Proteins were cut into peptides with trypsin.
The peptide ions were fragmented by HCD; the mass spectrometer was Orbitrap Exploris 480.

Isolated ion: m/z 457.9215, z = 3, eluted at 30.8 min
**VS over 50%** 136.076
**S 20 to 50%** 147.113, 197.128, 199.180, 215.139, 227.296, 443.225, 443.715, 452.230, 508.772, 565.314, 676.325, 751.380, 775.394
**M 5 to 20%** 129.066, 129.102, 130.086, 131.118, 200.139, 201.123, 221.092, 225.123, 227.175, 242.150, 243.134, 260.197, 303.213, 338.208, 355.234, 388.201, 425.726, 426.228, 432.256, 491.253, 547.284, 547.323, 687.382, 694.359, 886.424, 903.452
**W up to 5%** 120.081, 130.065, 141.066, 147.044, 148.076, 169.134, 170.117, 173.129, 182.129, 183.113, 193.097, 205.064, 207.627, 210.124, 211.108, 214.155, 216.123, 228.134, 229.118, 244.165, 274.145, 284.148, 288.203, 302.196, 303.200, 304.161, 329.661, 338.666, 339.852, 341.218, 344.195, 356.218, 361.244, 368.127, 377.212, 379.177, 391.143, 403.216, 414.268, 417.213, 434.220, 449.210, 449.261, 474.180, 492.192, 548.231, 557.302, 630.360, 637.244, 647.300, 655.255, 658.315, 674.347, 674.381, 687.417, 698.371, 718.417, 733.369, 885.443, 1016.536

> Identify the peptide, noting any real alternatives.
EILLQVEDERK
How sure: 99%

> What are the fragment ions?
129.102,y1-18
130.086,y1-17
147.113,y1
199.180,IL-28 internal
200.139,QV-28 internal
201.123,VE-28 internal
207.627,y3-18^2+
211.108,VE-18 internal
214.155,LQ-28 internal
215.139,a2
225.123,b2-18
227.175,IL internal
228.134,QV internal
229.118,VE internal
242.150,LQ internal
243.134,b2
274.145,y4^2+
303.213,y2
329.661,y5-18^2+
338.208,b3-18
338.666,y5^2+
341.218,LQV internal
355.234,LLQ internal
356.218,b3
377.212,y9^3+
388.201,y6^2+
432.256,y3
443.225,y7-18^2+
443.715,y7-17^2+
452.230,y7^2+
508.772,y8^2+
547.284,y4
565.314,y9^2+
658.315,y5-18
676.325,y5
775.394,y6
885.443,y7-18
886.424,y7-17
903.452,y7
1016.536,y8
Likely co-fragmented peptide: YGM[+15.9949]WTIK/2 at m/z 457.73, with b2 221.092, y2 260.197, y3 361.244, b3 368.127, y4 547.323, b5 655.255, y5 694.359, y6 751.380